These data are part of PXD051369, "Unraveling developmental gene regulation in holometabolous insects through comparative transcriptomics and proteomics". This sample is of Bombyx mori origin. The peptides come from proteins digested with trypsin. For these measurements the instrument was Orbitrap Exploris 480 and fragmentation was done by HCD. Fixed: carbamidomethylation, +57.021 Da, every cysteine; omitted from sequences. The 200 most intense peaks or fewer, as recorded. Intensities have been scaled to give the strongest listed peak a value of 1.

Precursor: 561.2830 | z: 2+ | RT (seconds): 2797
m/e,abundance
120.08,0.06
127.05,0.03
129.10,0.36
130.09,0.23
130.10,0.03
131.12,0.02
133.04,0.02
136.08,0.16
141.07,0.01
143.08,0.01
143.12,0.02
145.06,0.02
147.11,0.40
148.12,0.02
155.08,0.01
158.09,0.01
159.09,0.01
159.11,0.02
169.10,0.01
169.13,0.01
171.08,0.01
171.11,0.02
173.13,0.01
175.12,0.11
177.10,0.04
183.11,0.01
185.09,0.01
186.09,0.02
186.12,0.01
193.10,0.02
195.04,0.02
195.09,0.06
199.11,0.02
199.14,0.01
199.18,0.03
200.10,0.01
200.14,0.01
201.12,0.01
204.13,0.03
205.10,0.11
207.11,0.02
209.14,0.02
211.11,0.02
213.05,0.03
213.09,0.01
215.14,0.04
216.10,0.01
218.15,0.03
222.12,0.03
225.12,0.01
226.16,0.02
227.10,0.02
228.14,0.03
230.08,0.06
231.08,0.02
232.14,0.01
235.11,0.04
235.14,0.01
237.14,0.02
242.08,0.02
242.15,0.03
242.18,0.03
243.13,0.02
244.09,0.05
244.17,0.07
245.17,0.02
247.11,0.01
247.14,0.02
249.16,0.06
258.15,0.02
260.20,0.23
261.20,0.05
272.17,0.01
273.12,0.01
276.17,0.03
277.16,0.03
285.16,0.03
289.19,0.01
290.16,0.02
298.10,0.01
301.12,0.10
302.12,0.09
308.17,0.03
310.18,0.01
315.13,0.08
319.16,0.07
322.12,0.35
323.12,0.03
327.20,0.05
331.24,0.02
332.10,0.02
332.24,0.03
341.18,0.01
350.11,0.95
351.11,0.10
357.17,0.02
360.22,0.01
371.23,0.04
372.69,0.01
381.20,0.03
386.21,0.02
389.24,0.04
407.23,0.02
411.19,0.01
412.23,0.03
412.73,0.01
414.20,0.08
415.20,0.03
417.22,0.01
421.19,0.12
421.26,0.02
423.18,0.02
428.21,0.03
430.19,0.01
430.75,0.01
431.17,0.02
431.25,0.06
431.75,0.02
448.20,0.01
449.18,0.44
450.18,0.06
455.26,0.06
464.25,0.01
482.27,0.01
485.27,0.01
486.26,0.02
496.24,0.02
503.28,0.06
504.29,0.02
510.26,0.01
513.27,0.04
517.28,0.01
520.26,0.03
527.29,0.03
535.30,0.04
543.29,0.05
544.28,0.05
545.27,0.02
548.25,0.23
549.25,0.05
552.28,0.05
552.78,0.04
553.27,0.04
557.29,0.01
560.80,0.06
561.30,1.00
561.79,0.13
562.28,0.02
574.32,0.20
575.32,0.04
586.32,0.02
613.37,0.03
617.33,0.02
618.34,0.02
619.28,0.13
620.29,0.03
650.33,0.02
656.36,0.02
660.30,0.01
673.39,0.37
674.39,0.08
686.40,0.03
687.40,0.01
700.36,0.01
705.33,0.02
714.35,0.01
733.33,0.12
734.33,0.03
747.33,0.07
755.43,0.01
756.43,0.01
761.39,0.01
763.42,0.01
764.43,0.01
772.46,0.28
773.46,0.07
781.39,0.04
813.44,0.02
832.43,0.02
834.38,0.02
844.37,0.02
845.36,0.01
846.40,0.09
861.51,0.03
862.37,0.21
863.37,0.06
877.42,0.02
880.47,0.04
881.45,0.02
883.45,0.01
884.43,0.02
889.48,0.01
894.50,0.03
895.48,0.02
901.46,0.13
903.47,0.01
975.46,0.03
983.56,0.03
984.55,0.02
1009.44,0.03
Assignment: DN(-17.03)HVVANELK
Est. probability: 0.75
Alternative assignments: other (0.25)
Measured neutral mass: 1120.551 Da
Peak assignments: 129.10 y1-H2O+; 130.09 y1-NH3+; 130.10 y1-H2O+ M+1; 143.12 int(VA-CO); 147.11 y1+; 148.12 y1+ M+1; 158.09 int(AN-CO); 171.11 int(VA); 186.09 int(AN); 195.04 b2-H2O+; 199.14 int(VV); 209.14 int(HV-CO); 213.05 b2+; 215.14 int(EL-CO); 216.10 int(NE-CO); 225.12 int(EL-H2O); 237.14 int(HV); 243.13 int(EL); 244.09 int(NE); 260.20 y2+; 261.20 y2+ M+1; 285.16 int(VAN); 315.13 int(ANE); 322.12 a3+; 323.12 a3+ M+1; 332.10 b3-H2O+; 350.11 b3+; 351.11 b3+ M+1; 371.23 y3-H2O+; 389.24 y3+; 414.20 int(VANE); 415.20 int(VANE) M+1; 421.19 a4+; 423.18 b8-NH3++; 428.21 int(ANEL); 431.17 b4-H2O+; 449.18 b4+; 450.18 b4+ M+1; 455.26 y8++; 485.27 y4-H2O+; 486.26 y4-NH3+; 503.28 y4+; 504.29 y4+ M+1; 520.26 a5+; 548.25 b5+; 549.25 b5+ M+1; 552.28 precursor-H2O++; 552.78 precursor-H2O++ M+1; 557.29 y5-NH3+; 574.32 y5+; 575.32 y5+ M+1; 619.28 b6+; 620.29 b6+ M+1; 656.36 y6-NH3+; 673.39 y6+; 674.39 y6+ M+1; 705.33 a7+; 733.33 b7+; 734.33 b7+ M+1; 755.43 y7-NH3+; 756.43 y7-NH3+ M+1; 772.46 y7+; 773.46 y7+ M+1; 844.37 b8-H2O+; 862.37 b8+; 863.37 b8+ M+1; 975.46 b9+